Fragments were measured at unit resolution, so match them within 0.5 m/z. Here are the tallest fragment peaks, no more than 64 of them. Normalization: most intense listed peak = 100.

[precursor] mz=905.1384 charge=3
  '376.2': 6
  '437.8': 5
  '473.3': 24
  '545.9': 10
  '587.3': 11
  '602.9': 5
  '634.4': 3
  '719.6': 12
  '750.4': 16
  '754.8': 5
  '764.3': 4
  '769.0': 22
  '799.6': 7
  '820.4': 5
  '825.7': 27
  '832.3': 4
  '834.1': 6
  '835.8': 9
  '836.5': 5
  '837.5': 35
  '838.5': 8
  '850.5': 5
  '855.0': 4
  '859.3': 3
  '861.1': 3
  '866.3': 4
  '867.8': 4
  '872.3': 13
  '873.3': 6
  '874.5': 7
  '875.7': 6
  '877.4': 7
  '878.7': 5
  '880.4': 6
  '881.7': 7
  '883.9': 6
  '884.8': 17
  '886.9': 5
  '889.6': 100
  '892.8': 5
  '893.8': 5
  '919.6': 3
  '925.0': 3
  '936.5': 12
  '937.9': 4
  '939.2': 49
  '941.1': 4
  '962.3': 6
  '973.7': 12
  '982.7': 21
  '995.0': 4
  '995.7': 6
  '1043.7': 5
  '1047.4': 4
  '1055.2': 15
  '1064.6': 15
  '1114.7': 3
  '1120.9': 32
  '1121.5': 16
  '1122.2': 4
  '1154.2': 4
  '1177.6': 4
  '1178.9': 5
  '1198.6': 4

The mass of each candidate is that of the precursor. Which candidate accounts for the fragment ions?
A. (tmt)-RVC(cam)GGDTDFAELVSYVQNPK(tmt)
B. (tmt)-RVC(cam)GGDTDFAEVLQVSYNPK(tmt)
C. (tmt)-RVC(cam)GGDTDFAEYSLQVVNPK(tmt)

Select B ((tmt)-RVC(cam)GGDTDFAEVLQVSYNPK(tmt)). b and y ions that find a matching peak: 11 for A, 19 for B and 9 for C.

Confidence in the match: 0.99
Labelled peaks: 889.6 b14²⁺; 939.2 b15²⁺; 837.5 y5; 1120.9 b18²⁺; 825.7 b13²⁺; 473.3 y2; 769.0 b12²⁺; 982.7 b16²⁺; 750.4 y4; 1055.2 b17-H2O²⁺; 1064.6 y7; 719.6 b11²⁺; 936.5 y6; 973.7 b16-H2O²⁺; 587.3 y3; 545.9 b8²⁺; 838.5 y5 M+1; 874.5 b6; 376.2 y1; 820.4 y5-NH3; 1177.6 y8